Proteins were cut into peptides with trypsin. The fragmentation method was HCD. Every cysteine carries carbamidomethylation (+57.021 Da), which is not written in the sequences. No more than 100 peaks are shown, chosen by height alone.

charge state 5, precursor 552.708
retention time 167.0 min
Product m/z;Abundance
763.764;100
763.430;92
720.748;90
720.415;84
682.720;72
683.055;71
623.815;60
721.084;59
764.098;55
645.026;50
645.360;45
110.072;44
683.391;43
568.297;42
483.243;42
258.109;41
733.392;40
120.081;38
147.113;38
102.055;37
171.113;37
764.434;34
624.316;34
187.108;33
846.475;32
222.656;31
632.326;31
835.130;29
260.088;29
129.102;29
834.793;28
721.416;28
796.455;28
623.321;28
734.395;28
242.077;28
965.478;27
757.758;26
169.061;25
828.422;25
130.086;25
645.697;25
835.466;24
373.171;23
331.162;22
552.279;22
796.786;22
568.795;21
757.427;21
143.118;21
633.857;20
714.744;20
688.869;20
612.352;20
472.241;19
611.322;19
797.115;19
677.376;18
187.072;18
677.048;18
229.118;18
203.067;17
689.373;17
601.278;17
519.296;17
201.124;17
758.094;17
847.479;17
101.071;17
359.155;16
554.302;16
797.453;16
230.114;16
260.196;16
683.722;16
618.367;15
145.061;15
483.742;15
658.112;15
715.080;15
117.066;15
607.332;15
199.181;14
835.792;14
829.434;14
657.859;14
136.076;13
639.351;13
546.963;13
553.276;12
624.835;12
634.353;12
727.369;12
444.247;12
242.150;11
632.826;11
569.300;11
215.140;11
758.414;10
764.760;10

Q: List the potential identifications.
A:
- IGSDVELLLRTSVIQGIHTDHNTLK (prob. 99%)

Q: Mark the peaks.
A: {"101.071": "Imm-Q", "102.055": "Imm-E", "110.072": "Imm-H", "117.066": "internal GS-CO", "129.102": "y1-H2O+", "130.086": "y1-NH3+", "143.118": "a2+", "145.061": "internal GS", "147.113": "y1+", "171.113": "b2+", "187.108": "internal SV", "201.124": "internal VE-CO", "203.067": "internal SD", "215.140": "internal TL", "229.118": "internal VE", "242.077": "internal GSD-H2O", "242.150": "internal IQ", "260.088": "internal GSD", "260.196": "y2+", "359.155": "internal GSDV", "373.171": "b4+", "444.247": "a5+", "472.241": "b5+", "483.243": "y8++", "483.742": "y8++ 13C", "568.297": "y10++", "568.795": "y10++ 13C", "569.300": "y10++ 13C2", "601.278": "b6+", "607.332": "y16+++", "612.352": "y5+", "623.321": "y11-H2O++", "623.815": "y11-NH3++", "624.316": "y11-NH3++ 13C", "632.326": "y11++", "632.826": "y11++ 13C", "633.857": "b12-H2O++", "634.353": "b12-H2O++ 13C", "645.026": "y17+++", "645.360": "y17+++ 13C", "645.697": "y17+++ 13C2", "682.720": "y18+++", "683.055": "y18+++ 13C", "683.391": "y18+++ 13C2", "683.722": "y18+++ 13C3", "688.869": "y12++", "689.373": "y12++ 13C", "720.415": "y19+++", "720.748": "y19+++ 13C", "721.084": "y19+++ 13C2", "721.416": "y19+++ 13C3", "727.369": "y6+", "763.430": "y20+++", "763.764": "y20+++ 13C", "764.098": "y20+++ 13C2", "764.434": "y20+++ 13C3", "796.455": "y21+++", "796.786": "y21+++ 13C", "797.115": "y21+++ 13C2", "797.453": "y21+++ 13C3", "828.422": "y7+", "834.793": "y22+++", "835.130": "y22+++ 13C", "835.466": "y22+++ 13C2", "965.478": "y8+"}

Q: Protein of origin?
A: Complex III assembly factor LYRM7 (LYRM7, Q5U5X0), residues 58 to 82.

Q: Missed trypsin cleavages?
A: After R10; 1 in total.

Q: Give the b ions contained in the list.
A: b2, b4, b5 and b6.